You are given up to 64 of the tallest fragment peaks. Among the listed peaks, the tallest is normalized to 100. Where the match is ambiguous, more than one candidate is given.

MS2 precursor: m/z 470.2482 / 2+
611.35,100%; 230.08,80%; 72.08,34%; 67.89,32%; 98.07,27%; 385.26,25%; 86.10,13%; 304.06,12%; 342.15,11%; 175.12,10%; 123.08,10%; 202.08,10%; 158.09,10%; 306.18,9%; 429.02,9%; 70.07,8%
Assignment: DNVPEPIR, 99%
Modified residues: none; Elemental formula: C40H66N12O14; Monoisotopic mass: 938.4821 Da; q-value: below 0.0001
Explained peaks:
| m/z | ion |
|---|---|
| 175.12 | y1 |
| 385.26 | y3 |
| 611.35 | y5 |
| 306.18 | y5++ |
| 230.08 | b2 |
| 158.09 | y1-NH3 |
| 202.08 | a2 |
| 70.07 | Imm-P |
| 72.08 | Imm-V |
| 86.10 | Imm-L/I |

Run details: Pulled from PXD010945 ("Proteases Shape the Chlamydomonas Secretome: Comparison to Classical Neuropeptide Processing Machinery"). The specimen is from Chlamydomonas reinhardtii. Sample details: material: soluble secretome of mating gametes; extract: SDS-PAGE gel slice, tryptic digest. Digestion of the proteins employed trypsin. Spectrometer: Orbitrap Fusion.